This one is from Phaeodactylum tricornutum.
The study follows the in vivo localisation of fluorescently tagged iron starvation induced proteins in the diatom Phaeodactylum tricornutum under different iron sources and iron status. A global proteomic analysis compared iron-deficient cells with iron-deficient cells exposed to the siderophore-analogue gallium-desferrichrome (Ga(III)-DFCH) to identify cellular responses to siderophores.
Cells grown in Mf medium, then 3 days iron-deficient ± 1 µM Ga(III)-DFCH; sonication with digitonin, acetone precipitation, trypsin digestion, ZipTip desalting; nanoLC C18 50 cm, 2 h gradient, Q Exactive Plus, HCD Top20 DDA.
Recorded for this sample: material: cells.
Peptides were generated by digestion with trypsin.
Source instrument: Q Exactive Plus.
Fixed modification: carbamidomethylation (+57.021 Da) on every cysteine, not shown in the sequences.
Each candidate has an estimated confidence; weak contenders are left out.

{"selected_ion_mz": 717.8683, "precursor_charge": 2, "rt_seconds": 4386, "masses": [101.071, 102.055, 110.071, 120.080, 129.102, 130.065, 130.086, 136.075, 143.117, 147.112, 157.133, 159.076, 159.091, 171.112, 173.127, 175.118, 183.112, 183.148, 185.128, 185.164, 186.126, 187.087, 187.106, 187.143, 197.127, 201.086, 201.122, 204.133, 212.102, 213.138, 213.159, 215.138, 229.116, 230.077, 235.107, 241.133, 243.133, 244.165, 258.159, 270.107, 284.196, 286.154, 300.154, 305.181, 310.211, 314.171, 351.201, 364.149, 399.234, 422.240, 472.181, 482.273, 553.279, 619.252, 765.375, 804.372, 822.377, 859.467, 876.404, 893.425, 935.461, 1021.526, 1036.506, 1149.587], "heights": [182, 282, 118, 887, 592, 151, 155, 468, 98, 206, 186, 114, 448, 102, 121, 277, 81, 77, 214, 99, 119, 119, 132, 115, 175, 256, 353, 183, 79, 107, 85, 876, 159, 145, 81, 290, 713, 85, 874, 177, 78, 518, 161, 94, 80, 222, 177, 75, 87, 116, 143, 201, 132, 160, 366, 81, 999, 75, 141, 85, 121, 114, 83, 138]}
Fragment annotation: 147.112 -> y1, 204.133 -> y2, 351.201 -> y3, 422.240 -> y4, 553.279 -> y5, 822.377 -> y8, 935.461 -> y9, 1036.506 -> y10, 1149.587 -> y11, 286.154 -> b2, 399.234 -> b3, 129.102 -> y1-H2O, 130.086 -> y1-NH3, 187.106 -> y2-NH3, 804.372 -> y8-H2O, 482.273 -> b4-H2O, 258.159 -> a2, 270.107 -> int PGD, 472.181 -> int PGDMA, 619.252 -> int PGDMAF, 120.080 -> Imm-F, 159.091 -> Imm-W
Best match: WVLTIPGDMAFGK - 90%
Elemental formula: C68H103N15O17S; Calculated mass: 1433.7377 Da; Precursor error: -10.9 ppm; Bond coverage: 9 of 12; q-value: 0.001; From protein: peptidylprolyl isomerase (PHATRDRAFT_12411, B7FZL3); Location: 72-84; Species: Phaeodactylum tricornutum; Measured neutral mass: 1433.722 Da; Order not shown by the fragments: W1-V2, P6-D8